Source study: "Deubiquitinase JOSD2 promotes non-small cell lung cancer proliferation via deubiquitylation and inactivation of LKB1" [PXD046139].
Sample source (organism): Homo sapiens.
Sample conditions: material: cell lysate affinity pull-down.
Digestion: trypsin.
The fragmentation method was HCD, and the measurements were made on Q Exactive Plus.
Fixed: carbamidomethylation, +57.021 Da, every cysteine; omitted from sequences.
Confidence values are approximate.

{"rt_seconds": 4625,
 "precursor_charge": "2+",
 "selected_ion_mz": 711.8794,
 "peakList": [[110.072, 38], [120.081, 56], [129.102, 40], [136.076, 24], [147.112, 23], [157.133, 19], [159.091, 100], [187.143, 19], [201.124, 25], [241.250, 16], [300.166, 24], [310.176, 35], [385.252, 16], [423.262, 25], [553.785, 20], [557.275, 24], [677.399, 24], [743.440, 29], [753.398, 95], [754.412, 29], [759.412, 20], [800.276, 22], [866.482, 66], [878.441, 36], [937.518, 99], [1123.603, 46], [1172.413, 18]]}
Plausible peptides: {"ADIWALGCLLYK": "99%"}
Intensity explained: 61%; Bonds covered: 7 of 11
Fragment matches:
  129.102 y1-H2O+
  136.076 immonium Y
  147.112 y1+
  159.091 immonium W
  310.176 y2+
  423.262 y3+
  553.785 y9-NH3++
  557.275 b5+
  753.398 y6+
  866.482 y7+
  937.518 y8+
  1123.603 y9+